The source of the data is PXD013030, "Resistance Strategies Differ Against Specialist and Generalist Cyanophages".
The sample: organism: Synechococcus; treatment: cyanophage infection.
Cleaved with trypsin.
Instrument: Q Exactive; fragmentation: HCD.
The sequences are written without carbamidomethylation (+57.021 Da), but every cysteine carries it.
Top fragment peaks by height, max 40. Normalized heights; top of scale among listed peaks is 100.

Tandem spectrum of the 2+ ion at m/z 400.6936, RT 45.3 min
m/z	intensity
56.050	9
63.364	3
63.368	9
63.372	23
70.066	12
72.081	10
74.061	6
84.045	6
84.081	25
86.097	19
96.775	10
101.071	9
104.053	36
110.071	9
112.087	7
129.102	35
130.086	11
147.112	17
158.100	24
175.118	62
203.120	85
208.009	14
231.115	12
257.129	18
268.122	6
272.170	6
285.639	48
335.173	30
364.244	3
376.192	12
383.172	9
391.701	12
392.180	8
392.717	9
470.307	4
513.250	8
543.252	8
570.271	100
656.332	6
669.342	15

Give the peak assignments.
* 175.118 = y1
* 376.192 = y3
* 513.250 = y4
* 257.129 = y4^2
* 570.271 = y5
* 285.639 = y5^2
* 669.342 = y6
* 335.173 = y6^2
* 231.115 = b2
* 203.120 = a2
* 392.180 = prec-NH3^2
* 72.081 = imm V
* 104.053 = imm M
* 110.071 = imm H
* 112.087 = imm R-NH3

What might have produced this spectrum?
{"MVGHNSR": 0.98}

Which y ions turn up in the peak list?
y1, y3, y4, y5 and y6.

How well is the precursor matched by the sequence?
Since the calculated m/z is 400.6952, the error works out to -4.1 ppm.

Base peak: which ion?
Ion: y5. m/z: 570.271. Corresponds to the last 5 residues (GHNSR), charge 1+.